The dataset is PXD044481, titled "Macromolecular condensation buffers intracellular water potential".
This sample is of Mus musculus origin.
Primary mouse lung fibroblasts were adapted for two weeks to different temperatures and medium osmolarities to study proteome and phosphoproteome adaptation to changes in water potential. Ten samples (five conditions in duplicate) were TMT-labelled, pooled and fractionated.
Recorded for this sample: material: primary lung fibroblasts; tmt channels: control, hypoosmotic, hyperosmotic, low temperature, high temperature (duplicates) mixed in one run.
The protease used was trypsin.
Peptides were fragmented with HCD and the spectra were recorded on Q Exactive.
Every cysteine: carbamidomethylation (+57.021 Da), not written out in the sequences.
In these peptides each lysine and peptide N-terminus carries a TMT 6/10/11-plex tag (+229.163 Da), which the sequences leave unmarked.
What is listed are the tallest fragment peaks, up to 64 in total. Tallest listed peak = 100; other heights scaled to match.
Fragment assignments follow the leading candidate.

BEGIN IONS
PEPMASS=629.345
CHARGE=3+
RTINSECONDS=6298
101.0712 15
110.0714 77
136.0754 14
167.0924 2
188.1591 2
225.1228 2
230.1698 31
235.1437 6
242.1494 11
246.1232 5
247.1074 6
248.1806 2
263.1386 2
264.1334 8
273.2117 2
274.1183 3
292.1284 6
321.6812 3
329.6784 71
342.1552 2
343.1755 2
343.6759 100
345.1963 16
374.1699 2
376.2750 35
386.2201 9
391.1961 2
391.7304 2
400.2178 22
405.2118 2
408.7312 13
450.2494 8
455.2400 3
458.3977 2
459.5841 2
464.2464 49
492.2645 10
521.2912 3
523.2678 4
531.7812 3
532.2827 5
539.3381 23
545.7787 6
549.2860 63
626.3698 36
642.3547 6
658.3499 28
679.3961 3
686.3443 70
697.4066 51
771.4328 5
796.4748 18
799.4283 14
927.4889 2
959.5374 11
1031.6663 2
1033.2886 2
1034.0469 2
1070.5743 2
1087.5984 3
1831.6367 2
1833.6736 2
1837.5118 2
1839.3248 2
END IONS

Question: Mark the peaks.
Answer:
376.2750  y1 +K
539.3381  y2 +Y
626.3698  y3 +S
697.4066  y4 +A
796.4748  y5 +V
959.5374  y6 +Y
1087.5984  y7 +Q
345.1963  b1 +D
492.2645  b2 +F
549.2860  b3 +G
686.3443  b4 +H
343.6759  b4 2+
799.4283  b5 +I
400.2178  b5 2+
927.4889  b6 +Q
464.2464  b6 2+
545.7787  b7 2+ +Y
679.3961  y4-H2O
1070.5743  y7-NH3
455.2400  b6-H2O 2+
521.2912  a3
658.3499  a4
771.4328  a5
235.1437  int YV-CO
242.1494  int IQ
263.1386  int YV
264.1334  int QY-CO
292.1284  int QY
342.1552  int FGH
391.1961  int QYV
405.2118  int IQY
101.0712  imm. Q
110.0714  imm. H
136.0754  imm. Y
230.1698  intact tag

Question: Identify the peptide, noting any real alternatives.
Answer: DFGHIQYVASYK, probability 99%

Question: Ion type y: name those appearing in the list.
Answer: y1, y2, y3, y4, y5, y6 and y7.

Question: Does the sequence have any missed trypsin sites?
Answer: No missed cleavages.

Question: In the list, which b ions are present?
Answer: b1, b2, b3, b4, b5, b6 and b7.